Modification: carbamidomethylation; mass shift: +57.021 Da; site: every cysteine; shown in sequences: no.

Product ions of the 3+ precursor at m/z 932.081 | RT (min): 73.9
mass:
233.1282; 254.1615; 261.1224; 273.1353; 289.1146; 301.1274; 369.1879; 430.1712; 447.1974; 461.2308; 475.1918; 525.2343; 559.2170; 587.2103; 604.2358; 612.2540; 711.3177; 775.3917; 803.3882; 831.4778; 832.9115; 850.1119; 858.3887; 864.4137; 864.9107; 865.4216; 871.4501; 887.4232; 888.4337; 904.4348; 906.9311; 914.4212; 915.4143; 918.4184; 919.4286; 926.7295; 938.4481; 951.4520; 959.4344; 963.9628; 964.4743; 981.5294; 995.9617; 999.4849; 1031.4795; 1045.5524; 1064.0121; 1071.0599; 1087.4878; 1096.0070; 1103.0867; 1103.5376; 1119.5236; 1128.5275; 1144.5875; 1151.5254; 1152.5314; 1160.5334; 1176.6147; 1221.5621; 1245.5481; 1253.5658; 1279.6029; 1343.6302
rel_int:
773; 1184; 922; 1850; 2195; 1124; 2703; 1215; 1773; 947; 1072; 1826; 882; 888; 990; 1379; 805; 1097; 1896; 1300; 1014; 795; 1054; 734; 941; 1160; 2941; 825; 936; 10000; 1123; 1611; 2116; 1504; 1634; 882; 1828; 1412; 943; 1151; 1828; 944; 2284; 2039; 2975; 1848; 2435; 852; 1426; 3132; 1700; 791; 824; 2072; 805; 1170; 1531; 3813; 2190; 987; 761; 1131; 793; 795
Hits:
1. SSNWEEADFTNAVVDRVSFDGSSM[Oxidation]K: 0.90
Calculated monoisotopic mass: 2793.2188 Da | Matched intensity: 38% | Protein match: Thylakoid lumenal protein (Esi_0130_0035, D7FJ97) | Protein positions: 112-136 | Precursor neutral mass: 2793.221 Da
Assignments: y(5) at 525.2343; y(12) at 1343.6302; y(16)^2 at 864.9107; y(17)^2 at 938.4481; y(18)^2 at 995.9617; y(19)^2 at 1031.4795; y(20)^2 at 1096.0070; y(21)^2 at 1160.5334; y(22)^2 at 1253.5658; b(3) at 289.1146; b(4) at 475.1918; b(5) at 604.2358; y(16)-64^2 at 832.9115; y(18)-64^2 at 963.9628; y(19)-64^2 at 999.4849; y(20)-17^2 at 1087.4878; y(21)-64^2 at 1128.5275; y(21)-18^2 at 1151.5254; y(22)-64^2 at 1221.5621; b(5)-17 at 587.2103; a(3) at 261.1224; a(4) at 447.1974; int(NWE) at 430.1712; int(NWEE) at 559.2170

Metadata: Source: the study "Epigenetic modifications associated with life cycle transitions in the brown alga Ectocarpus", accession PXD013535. Species: Ectocarpus siliculosus. The sample: strain: Ec32; material: histones from isolated nuclei; extract: acid-extracted histones, SDS-PAGE gel band, protease digest. Proteins were proteolysed with trypsin. MS instrument: Q Exactive HF-X | fragmentation: HCD.